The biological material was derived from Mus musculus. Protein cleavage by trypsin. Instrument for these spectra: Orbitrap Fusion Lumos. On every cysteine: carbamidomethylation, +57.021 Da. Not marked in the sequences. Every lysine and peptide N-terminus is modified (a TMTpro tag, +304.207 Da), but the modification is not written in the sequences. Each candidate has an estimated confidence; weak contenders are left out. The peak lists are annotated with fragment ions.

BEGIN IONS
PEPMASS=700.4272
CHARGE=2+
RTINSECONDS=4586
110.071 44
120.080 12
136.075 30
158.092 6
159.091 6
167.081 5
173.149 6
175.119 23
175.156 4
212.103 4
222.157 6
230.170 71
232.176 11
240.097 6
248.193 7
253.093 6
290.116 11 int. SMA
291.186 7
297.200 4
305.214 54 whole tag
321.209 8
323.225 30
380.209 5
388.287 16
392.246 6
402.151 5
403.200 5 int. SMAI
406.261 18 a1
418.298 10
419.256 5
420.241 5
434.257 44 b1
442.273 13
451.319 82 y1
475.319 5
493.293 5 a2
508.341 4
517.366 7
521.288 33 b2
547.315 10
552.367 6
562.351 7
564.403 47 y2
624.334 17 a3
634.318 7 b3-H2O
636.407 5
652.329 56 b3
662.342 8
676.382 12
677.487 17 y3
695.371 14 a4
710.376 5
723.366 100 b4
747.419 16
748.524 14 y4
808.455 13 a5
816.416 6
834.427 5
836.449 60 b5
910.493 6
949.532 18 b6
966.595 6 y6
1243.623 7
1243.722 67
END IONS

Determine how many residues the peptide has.
7 residues.

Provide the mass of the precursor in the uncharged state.
1398.840 Da; that is (m/z − 1.00728) times 2.

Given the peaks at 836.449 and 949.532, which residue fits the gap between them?
Delta = 113.083; match: leucine or isoleucine (L/I) (residue mass 113.084).

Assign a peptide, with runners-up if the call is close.
ESMAIIK (0.99)

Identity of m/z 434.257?
The peak at m/z 434.257 is b1: the first residue (E), charge 1+.